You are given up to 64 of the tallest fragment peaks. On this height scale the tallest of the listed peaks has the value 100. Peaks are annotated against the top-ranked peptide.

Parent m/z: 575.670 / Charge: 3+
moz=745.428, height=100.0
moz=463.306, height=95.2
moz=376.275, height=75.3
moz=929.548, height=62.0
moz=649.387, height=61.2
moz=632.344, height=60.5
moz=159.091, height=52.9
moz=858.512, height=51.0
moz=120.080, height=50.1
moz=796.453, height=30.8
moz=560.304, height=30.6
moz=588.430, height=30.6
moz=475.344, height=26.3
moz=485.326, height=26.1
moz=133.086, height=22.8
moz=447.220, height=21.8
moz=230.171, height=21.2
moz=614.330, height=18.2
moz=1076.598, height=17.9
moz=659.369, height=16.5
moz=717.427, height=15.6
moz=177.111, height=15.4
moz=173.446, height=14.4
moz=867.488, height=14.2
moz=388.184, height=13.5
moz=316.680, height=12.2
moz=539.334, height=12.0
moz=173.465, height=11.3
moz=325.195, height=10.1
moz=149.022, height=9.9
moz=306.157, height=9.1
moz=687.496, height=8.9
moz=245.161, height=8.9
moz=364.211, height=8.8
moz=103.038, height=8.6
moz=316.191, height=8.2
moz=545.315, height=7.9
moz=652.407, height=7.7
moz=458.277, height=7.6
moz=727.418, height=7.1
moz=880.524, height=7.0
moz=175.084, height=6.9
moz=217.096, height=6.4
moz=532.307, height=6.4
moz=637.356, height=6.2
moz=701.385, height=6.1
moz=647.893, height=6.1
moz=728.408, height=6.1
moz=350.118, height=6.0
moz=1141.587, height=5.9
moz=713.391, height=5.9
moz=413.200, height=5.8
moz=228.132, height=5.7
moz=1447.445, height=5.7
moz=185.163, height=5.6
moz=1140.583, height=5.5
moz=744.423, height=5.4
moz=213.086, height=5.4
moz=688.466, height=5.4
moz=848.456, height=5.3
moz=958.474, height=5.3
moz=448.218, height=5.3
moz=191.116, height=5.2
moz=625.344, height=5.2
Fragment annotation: y1 = 376.275, y2 = 463.306, y3 = 649.387, y3^2 = 325.195, y4 = 796.453, y5 = 867.488, b2 = 458.277, b3 = 545.315, b4 = 632.344, b5 = 745.428, b6 = 858.512, b7 = 929.548, y3-H2O^2 = 316.191, y3-NH3^2 = 316.680, b4-H2O = 614.330, b5-H2O = 727.418, F immonium = 120.080, W immonium = 159.091, whole tag = 230.171
Plausible peptides:
* (tmt)-LDSSILAFWSK(tmt), probability 0.99
Modified residues: a TMT 6/10/11-plex tag on the N-terminus and a TMT 6/10/11-plex tag on K11 | Elemental formula: C76[13C]8H131N15[15N]2O21 | Theoretical neutral mass: 1723.9915 Da | Matched intensity: 61% | Neutral mass: 1723.988 Da

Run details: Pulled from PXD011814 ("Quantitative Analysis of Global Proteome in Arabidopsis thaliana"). Sample organism: Arabidopsis thaliana. Sample conditions: material: seedling. The protein sample was treated with trypsin for digestion. Acquisition details: instrument Q Exactive, fragmentation HCD.